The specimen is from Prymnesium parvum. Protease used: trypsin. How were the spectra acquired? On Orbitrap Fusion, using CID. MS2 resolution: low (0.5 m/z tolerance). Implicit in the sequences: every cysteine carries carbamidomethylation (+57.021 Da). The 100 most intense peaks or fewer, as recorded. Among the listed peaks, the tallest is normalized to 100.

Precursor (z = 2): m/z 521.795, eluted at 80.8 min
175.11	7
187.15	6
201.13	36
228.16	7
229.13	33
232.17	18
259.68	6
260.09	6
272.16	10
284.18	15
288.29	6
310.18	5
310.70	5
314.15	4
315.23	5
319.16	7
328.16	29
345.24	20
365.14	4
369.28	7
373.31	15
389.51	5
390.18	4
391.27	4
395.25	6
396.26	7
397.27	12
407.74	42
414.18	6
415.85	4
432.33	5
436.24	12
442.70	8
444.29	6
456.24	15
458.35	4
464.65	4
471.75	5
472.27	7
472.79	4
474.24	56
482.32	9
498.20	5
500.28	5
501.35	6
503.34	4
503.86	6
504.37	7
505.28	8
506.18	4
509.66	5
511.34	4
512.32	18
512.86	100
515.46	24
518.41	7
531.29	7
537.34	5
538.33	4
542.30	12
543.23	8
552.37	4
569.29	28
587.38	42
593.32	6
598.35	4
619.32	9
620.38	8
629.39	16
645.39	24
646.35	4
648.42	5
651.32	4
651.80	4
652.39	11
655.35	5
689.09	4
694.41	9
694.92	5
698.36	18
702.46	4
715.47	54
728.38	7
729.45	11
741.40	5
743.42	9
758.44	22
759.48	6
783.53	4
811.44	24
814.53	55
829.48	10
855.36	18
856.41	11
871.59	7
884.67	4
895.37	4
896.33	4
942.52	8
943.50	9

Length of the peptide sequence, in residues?
Residues: 9.

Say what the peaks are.
y1 175.11
a2 201.13
b2 229.13
y2 232.17
b3-H2O 310.18
b3 328.16
y3 345.24
y7^2 407.74
b4 456.24
y4 474.24
parent-H2O^2 512.86
b5-NH3 552.37
b5 569.29
y5 587.38
b6 698.36
y6 715.47
b7 811.44
y7 814.53

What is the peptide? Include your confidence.
DIVQIELGR, 99%

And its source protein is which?
Anoctamin transmembrane domain-containing protein (AB1Y20_020382, A0AB34JXU6), residues 350 to 358.

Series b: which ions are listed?
b2, b3, b4, b5, b6 and b7.

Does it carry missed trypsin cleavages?
Missed sites: 0.

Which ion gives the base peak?
The m/z 512.86 peak is parent-H2O^2, meaning the whole peptide after loss of water.